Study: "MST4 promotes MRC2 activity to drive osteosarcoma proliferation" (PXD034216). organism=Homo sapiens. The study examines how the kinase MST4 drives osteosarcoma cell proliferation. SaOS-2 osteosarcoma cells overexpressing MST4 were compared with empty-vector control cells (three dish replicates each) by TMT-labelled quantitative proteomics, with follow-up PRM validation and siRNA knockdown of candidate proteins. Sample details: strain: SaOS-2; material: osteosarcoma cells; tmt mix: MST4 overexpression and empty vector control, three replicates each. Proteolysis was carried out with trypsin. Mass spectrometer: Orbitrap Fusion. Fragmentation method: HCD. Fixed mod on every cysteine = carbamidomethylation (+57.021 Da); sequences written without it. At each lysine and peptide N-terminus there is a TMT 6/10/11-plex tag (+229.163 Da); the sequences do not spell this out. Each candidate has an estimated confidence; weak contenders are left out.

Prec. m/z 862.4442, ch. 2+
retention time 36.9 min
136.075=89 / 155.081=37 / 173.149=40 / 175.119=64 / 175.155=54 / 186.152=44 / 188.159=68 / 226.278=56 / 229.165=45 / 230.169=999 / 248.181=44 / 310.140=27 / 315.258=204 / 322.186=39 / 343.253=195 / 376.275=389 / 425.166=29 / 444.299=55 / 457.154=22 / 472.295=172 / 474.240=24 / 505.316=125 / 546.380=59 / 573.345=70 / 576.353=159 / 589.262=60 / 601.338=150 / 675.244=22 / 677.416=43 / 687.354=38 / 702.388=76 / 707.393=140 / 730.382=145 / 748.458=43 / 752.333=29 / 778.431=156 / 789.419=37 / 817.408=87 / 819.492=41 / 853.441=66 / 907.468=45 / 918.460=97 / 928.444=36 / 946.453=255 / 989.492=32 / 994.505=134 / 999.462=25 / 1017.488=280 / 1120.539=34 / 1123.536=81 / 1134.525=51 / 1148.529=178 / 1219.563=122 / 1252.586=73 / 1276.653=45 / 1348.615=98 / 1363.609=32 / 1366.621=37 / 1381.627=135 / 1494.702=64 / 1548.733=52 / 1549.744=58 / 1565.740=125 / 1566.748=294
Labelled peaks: tag ion 230.169, y(1) 376.275, b(7) 1017.488, b(6) 946.453, a(1) 315.258, b(1) 343.253, b(8) 1148.529, b(2) 472.295, y(3) 576.353, y(5) 778.431, b(3) 601.338, b(4) 730.382, y(4) 707.393, y(10) 1381.627, y(7) 994.505, y(2) 505.316, b(9) 1219.563, b(10) 1348.615, a(6) 918.460, b(5) 817.408, y(8) 1123.536, a(4) 702.388, y(9) 1252.586, a(3) 573.345, prec-H2O(2+) 853.441, a(2) 444.299, y(6) 907.468, a(5) 789.419, b(6)-H2O 928.444, a(8) 1120.539, a(7) 989.492, y(10)-H2O 1363.609
Top hit: IEEESEAMAEK [99%]
Molecular formula: C67[13C]8H124N14[15N]2O27S | Calculated mass: 1722.8752 Da | Precursor mass error: -0.8 ppm | Explained intensity: 73% | Bond coverage: 10 of 10 | Source protein: Vacuolar protein sorting-associated protein 37C (VPS37C, A5D8V6) | Position in protein: 111-121 | Taxon: Homo sapiens | Neutral mass: 1722.874 Da